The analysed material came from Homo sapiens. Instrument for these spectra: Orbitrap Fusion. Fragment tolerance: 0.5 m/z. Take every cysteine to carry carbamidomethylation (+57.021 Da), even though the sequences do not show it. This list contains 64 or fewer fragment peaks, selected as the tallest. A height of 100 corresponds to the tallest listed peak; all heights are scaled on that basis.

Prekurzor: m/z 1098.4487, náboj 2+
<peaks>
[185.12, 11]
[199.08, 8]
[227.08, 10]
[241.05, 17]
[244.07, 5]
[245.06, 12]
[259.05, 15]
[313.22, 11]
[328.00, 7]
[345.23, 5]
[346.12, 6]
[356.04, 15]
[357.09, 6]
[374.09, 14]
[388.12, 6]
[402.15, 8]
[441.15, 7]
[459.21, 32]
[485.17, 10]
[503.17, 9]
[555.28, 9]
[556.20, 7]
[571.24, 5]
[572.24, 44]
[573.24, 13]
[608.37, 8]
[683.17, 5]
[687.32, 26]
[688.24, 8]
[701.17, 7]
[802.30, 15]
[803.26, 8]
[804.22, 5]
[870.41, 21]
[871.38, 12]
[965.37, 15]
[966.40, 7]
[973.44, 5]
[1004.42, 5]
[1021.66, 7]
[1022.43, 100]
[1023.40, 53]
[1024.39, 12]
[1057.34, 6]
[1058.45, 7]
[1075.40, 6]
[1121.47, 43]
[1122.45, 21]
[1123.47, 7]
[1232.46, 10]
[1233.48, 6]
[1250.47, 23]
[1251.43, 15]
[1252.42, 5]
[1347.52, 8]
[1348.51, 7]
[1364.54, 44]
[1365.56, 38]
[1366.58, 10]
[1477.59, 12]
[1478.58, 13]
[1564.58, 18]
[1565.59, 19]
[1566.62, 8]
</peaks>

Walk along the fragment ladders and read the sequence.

The precursor at m/z 1098.4487 with charge 2+ has a neutral mass of 2194.883 Da.

We read the y series from the C-terminus, starting from water plus a proton (19.018):
y? 185.12: +166.10 = an unresolved gap
y? 345.23: +160.11 = C(+57.02)
y? 402.15: +56.92 = G
y? 459.21: +57.06 = G
y? 572.24: +113.03 = L/I
y? 687.32: +115.08 = D
y? 802.30: +114.98 = D
y? 965.37: +163.07 = Y
y? 1022.43: +57.06 = G
y? 1121.47: +99.04 = V
y? 1250.47: +129.00 = E
y? 1364.54: +114.07 = N
y? 1477.59: +113.05 = L/I
y? 1564.58: +86.99 = S
From the final y ion to the whole peptide (MH+): 631.31 = an unresolved gap

We read the b series from the N-terminus, starting from a proton (1.007):
b2 245.06: +244.05 = a gap consistent with D + E, or F + P, or L/I + M, or M(+15.99) + P
b3 374.09: +129.03 = E
b4 503.17: +129.08 = E
b? 1075.40: +572.23 = an unresolved gap

Across the two ladders, b 503.17 to the complement of y 1564.58: 129.15 = E

Result: <244.05>EEESLNEVGYDDLGGC<166.10>, incomplete where a mass is shown. I and L are not distinguished.

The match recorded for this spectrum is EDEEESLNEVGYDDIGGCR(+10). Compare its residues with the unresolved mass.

244.05: ED, 244.070 by calculation
166.10: R(+10), 166.109 by calculation
Calculated mass 2194.884 Da; observed 2194.883 Da.

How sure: 0.99
What each peak is: y(1) at 185.12, b(2)-H2O at 227.08, b(2) at 245.06, y(2) at 345.23, a(3) at 346.12, b(3)-H2O at 356.04, b(3) at 374.09, y(3) at 402.15, y(4)-H2O at 441.15, y(4) at 459.21, b(4)-H2O at 485.17, b(4) at 503.17, y(5)-NH3 at 555.28, y(5) at 572.24, y(5) isotope at 573.24, y(6) at 687.32, y(6) isotope at 688.24, b(6)-H2O at 701.17, y(7) at 802.30, y(7) isotope at 803.26, y(8) at 965.37, y(8) isotope at 966.40, y(9)-H2O at 1004.42, y(9) at 1022.43, y(9) isotope at 1023.40, b(9)-H2O at 1057.34, b(9)-NH3 at 1058.45, b(9) at 1075.40, y(10) at 1121.47, y(10) isotope at 1122.45, y(11)-H2O at 1232.46, y(11) at 1250.47, y(11) isotope at 1251.43, y(12)-NH3 at 1347.52, y(12)-NH3 isotope at 1348.51, y(12) at 1364.54, y(12) isotope at 1365.56, y(13) at 1477.59, y(13) isotope at 1478.58, y(14) at 1564.58, y(14) isotope at 1565.59